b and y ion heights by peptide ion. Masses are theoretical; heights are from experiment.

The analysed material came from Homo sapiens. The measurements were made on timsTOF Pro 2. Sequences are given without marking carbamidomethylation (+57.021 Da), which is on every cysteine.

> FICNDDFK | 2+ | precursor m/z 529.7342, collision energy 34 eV
peak 294.181 / 45 y(2)
peak 409.208 / 69 y(3)
peak 524.235 / 58 y(4)
peak 638.278 / 100 y(5)
peak 650.260 / 27 b(5)
peak 798.309 / 66 y(6)
peak 911.393 / 39 y(7)

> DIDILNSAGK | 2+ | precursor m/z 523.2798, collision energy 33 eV
peak 275.171 / 100 y(3)
peak 344.145 / 65 b(3)
peak 362.203 / 74 y(4)
peak 476.246 / 46 y(5)
peak 589.330 / 38 y(6)
peak 702.414 / 75 y(7)
peak 817.441 / 93 y(8)

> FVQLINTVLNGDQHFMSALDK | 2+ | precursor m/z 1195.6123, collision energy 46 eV
peak 262.140 / 55 y(2)
peak 375.203 / 72 b(3)
peak 375.224 / 66 y(3)
peak 488.287 / 24 b(4)
peak 533.293 / 48 y(5)
peak 601.371 / 49 b(5)
peak 664.333 / 20 y(6)
peak 715.414 / 29 b(6)
peak 811.402 / 34 y(7)
peak 816.461 / 29 b(7)
peak 915.530 / 56 b(8)
peak 948.461 / 100 y(8)
peak 1028.614 / 41 b(9)
peak 1076.519 / 10 y(9)
peak 1142.657 / 43 b(10)
peak 1362.611 / 45 y(12)
peak 1475.695 / 60 y(13)

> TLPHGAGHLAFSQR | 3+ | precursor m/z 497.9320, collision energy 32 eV
peak 390.210 / 55 y(3)
peak 458.243 / 100 y(8)++
peak 522.273 / 62 y(10)++
peak 537.278 / 47 y(4)
peak 590.802 / 37 y(11)++
peak 608.315 / 83 y(5)
peak 721.399 / 70 y(6)
peak 858.458 / 39 y(7)
peak 915.480 / 10 y(8)
peak 986.517 / 27 y(9)
peak 1043.538 / 22 y(10)

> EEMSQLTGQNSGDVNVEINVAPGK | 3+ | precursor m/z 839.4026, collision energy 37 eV
peak 301.187 / 23 y(3)
peak 372.224 / 7 y(4)
peak 471.293 / 37 y(5)
peak 477.165 / 47 b(4)
peak 570.325 / 58 y(11)++
peak 585.336 / 59 y(6)
peak 605.224 / 43 b(5)
peak 698.420 / 28 y(7)
peak 718.308 / 32 b(6)
peak 819.355 / 24 b(7)
peak 827.462 / 53 y(8)
peak 849.426 / 100 y(17)++
peak 876.377 / 69 b(8)
peak 899.950 / 59 y(18)++
peak 926.531 / 45 y(9)
peak 956.492 / 62 y(19)++
peak 1004.435 / 27 b(9)
peak 1020.521 / 50 y(20)++
peak 1040.573 / 21 y(10)
peak 1118.478 / 7 b(10)
peak 1139.642 / 21 y(11)
peak 1262.532 / 43 b(12)
peak 1377.559 / 44 b(13)

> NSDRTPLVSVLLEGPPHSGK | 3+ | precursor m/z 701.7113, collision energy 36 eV
peak 442.235 / 62 b(8)++
peak 485.751 / 76 b(9)++
peak 525.278 / 47 y(5)
peak 535.285 / 48 b(10)++
peak 622.331 / 100 y(6)
peak 679.352 / 19 y(7)
peak 784.395 / 40 b(7)
peak 808.395 / 72 y(8)
peak 883.463 / 32 b(8)
peak 921.479 / 46 y(9)
peak 970.495 / 84 b(9)
peak 1034.563 / 37 y(10)
peak 1069.564 / 20 b(10)
peak 1182.648 / 20 b(11)

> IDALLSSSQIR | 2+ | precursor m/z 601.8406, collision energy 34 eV
peak 300.155 / 66 b(3)
peak 413.239 / 40 b(4)
peak 503.294 / 51 y(4)
peak 590.326 / 84 y(5)
peak 613.356 / 18 b(6)
peak 677.358 / 100 y(6)
peak 790.442 / 49 y(7)
peak 903.526 / 89 y(8)
peak 974.563 / 26 y(9)
peak 1089.590 / 19 y(10)

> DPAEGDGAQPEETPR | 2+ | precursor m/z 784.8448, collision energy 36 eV
peak 213.087 / 67 b(2)
peak 272.172 / 14 y(2)
peak 284.124 / 7 b(3)
peak 373.219 / 36 y(3)
peak 413.167 / 82 b(4)
peak 470.188 / 28 b(5)
peak 502.262 / 20 y(4)
peak 585.215 / 32 b(6)
peak 631.305 / 18 y(5)
peak 642.237 / 21 b(7)
peak 713.274 / 44 b(8)
peak 728.357 / 100 y(6)
peak 841.332 / 88 b(9)
peak 856.416 / 23 y(7)
peak 927.453 / 19 y(8)
peak 984.474 / 34 y(9)
peak 1067.428 / 9 b(11)
peak 1099.501 / 29 y(10)
peak 1156.523 / 30 y(11)
peak 1196.470 / 3 b(12)
peak 1285.566 / 19 y(12)
peak 1297.518 / 10 b(13)
peak 1356.603 / 15 y(13)